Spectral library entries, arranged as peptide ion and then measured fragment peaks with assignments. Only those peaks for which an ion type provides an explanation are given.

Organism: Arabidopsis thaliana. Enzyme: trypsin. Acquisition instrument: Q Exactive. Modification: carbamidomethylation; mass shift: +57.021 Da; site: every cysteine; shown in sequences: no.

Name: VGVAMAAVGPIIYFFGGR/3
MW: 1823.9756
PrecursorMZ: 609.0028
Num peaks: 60
120.082 27 immonium F
127.088 5 int(GP-CO)
129.104 5 a2+
136.077 47 immonium Y
143.118 3 int(VA-CO)
155.082 11 int(GP)
157.098 7 b2+
158.093 7 y1-NH3+
171.114 3 int(VA)
175.091 2 int(AM-CO)
175.120 8 y1+
183.150 19 int(PI-CO)
203.086 6 int(AM)
211.146 11 int(PI)
228.136 7 int(GVA)
232.141 2 y2+
242.152 2 int(AAV)
249.161 6 int(IY-CO)
256.167 8 b3+
267.150 4 int(FF-CO)
268.168 8 int(GPI)
272.137 7 y3-NH3+
274.123 10 int(AMA)
277.156 4 int(IY)
283.146 13 int(YF-CO)
289.164 18 y3+
295.144 2 int(FF)
299.172 4 int(AAVG)
299.210 2 a4+
311.140 7 int(YF)
324.230 3 int(PII)
327.204 5 b4+
345.159 5 int(AMAA)
359.175 4 int(GVAM)
373.191 3 int(VAMA)
381.249 3 int(GPII)
419.206 9 y4-NH3+
436.233 47 y4+
529.283 9 b6+
535.299 2 y9++
555.301 5 y10-NH3++
566.274 5 y5-NH3+
572.325 4 a7+
582.306 4 b7-H2O+
583.302 71 y5+
600.321 28 b7+
640.347 2 y12-NH3++
699.392 10 b8+
729.339 3 y6-NH3+
738.404 5 b9-H2O+
746.367 100 y6+
756.413 16 b9+
853.461 3 b10+
859.451 47 y7+
966.552 5 b11+
972.536 11 y8+
1069.588 13 y9+
1079.634 2 b12+
1126.613 19 y10+
1225.690 4 y11+
Reliability: confident, 99%

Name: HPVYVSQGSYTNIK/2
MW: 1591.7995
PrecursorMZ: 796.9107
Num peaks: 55
129.103 27 y1-H2O+
130.087 16 y1-NH3+
136.076 49 immonium Y
147.114 29 y1+
169.134 22 int(PV-CO)
197.129 28 int(PV)
216.099 10 int(SQ)
235.120 100 b2+
235.145 6 int(VY-CO)
260.199 12 y2+
263.139 7 int(VY)
316.178 64 b3-H2O+
334.189 9 b3+
357.215 4 y3-NH3+
360.193 23 int(PVY)
374.242 13 y3+
458.263 3 y4-NH3+
459.264 7 int(PVYV)
469.239 4 b9-H2O++
475.292 17 y4+
479.244 3 b4-H2O+
497.250 3 b4+
578.303 4 b5-H2O+
596.322 4 b5+
601.286 10 b11-H2O++
610.296 3 b11++
638.349 7 y5+
665.341 3 b6-H2O+
725.385 3 y6+
765.380 3 y7-NH3+
782.410 18 y7+
787.907 76 precursor-H2O++
788.408 81 precursor-NH3++
793.395 3 b7-H2O+
811.402 3 b7+
850.416 4 b8-H2O+
851.405 4 b8-NH3+
868.419 4 b8+
893.438 3 y8-NH3+
910.461 7 y8+
937.454 21 b9-H2O+
955.459 7 b9+
980.462 3 y9-NH3+
997.506 33 y9+
1096.571 17 y10+
1100.520 14 b10-H2O+
1118.526 7 b10+
1201.564 10 b11-H2O+
1259.633 41 y11+
1315.618 19 b12-H2O+
1316.596 11 b12-NH3+
1333.613 8 b12+
1358.708 17 y12+
1428.682 6 b13-H2O+
1455.750 16 y13+
Reliability: confident, 99%

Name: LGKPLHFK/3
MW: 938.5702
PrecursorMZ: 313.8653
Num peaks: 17
120.082 4 immonium F
129.103 100 y1-H2O+
130.088 4 y1-NH3+
141.103 4 b3-H2O++
147.114 6 y1+
276.171 1 y2-H2O+
294.183 9 y2+
321.193 8 y5++
348.204 18 int(PLH)
398.221 2 int(LHF)
413.234 2 y3-H2O+
413.755 2 y7++
431.242 19 y3+
495.275 8 int(PLHF)
544.326 6 y4+
624.360 1 y5-NH3+
641.380 43 y5+
Reliability: confident, 99%

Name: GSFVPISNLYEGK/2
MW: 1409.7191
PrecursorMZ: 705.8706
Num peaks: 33
120.082 100 immonium F
129.103 11 y1-H2O+
130.087 4 y1-NH3+
136.076 10 immonium Y
147.114 4 y1+
173.129 3 int(IS-CO)
183.113 4 int(IS-H2O)
183.150 18 int(PI-CO)
186.125 2 y2-H2O+
201.125 9 int(IS)
204.135 8 y2+
207.114 17 int(SF-CO)
211.144 4 int(PI)
235.108 8 int(SF)
274.120 69 b3-H2O+
292.130 35 b3+
298.177 3 int(PIS)
315.168 7 y3-H2O+
333.176 2 y3+
350.136 15 int(YEG)
363.203 10 a4+
391.197 7 b4+
412.222 8 int(PISN)
496.241 10 y4+
510.775 16 y9++
525.304 12 int(PISNL)
609.326 3 y5+
688.369 3 b7+
723.371 3 y6+
810.405 27 y7+
923.489 3 y8+
1003.525 3 y9-NH3+
1020.542 85 y9+
Reliability: confident, 99%

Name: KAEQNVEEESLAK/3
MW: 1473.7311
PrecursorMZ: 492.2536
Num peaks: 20
129.103 100 y1-H2O+
130.087 22 y1-NH3+
147.114 33 y1+
200.141 9 b2+
201.124 3 y2-NH3+
218.151 10 y2+
311.173 2 b3-H2O+
329.185 2 b3+
331.235 2 y3+
418.266 6 y4+
440.215 2 b4-NH3+
457.241 7 b4+
547.308 6 y5+
554.259 18 b5-NH3+
571.282 12 b5+
670.350 2 b6+
676.355 16 y6+
787.381 8 y7-H2O+
799.401 2 b7+
805.399 17 y7+
Reliability: confident, 99%

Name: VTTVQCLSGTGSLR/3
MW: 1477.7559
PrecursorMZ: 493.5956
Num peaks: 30
133.044 15 immonium C(cam)
173.130 49 a2+
175.120 20 y1+
183.114 6 b2-H2O+
201.124 26 b2+
228.136 6 int(VQ)
258.148 6 y5-H2O++
284.162 23 b3-H2O+
286.663 6 y6-H2O++
289.097 4 int(QC)
311.171 5 int(TVQ-H2O)
329.181 6 int(TVQ)
330.180 6 y7-H2O++
375.236 4 y3+
383.232 16 b4-H2O+
401.241 5 b4+
432.259 35 y4+
529.297 4 b5+
530.765 4 y10-H2O++
533.305 19 y5+
572.321 8 y6-H2O+
590.331 60 y6+
659.350 44 y7-H2O+
677.362 100 y7+
689.334 14 b6+
772.432 6 y8-H2O+
790.446 16 y8+
932.464 13 y9-H2O+
950.473 6 y9+
1061.518 5 y10-NH3+
Reliability: confident, 99%